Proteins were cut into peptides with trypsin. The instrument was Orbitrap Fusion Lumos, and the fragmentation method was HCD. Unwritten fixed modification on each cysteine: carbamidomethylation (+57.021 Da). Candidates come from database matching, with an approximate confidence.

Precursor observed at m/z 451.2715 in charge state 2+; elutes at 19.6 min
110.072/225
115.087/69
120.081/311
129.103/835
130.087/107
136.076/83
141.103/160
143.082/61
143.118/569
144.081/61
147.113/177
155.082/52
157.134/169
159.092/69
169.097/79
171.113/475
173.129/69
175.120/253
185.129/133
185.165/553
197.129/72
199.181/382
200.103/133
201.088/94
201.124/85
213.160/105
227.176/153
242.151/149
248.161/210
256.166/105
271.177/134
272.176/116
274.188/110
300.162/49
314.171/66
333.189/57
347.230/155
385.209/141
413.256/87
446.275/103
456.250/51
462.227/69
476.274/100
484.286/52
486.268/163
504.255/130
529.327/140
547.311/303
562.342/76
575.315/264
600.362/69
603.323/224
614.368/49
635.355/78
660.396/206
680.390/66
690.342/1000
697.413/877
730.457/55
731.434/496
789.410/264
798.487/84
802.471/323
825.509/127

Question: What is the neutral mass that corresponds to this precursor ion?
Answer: Mass (neutral) 900.528 Da, computed as (m/z − 1.00728) × 2.

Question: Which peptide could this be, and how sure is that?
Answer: VAALAEVTK (confidence 99%)

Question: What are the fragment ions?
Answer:
129.103  y1-18
143.118  a2
731.434  y7
171.113  b2
802.471  y8
547.311  y5
248.161  y2
660.396  y6
147.113  y1
347.230  y3
242.151  b3
385.209  internal-ALAE
130.087  y1-17
256.166  internal-AAL
476.274  y4
314.171  internal-LAE

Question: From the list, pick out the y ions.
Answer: y1, y2, y3, y4, y5, y6, y7 and y8.

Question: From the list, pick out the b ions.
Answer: b2 and b3.

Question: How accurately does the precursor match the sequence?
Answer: Referenced to the computed m/z of 451.2713, the error is +0.5 ppm.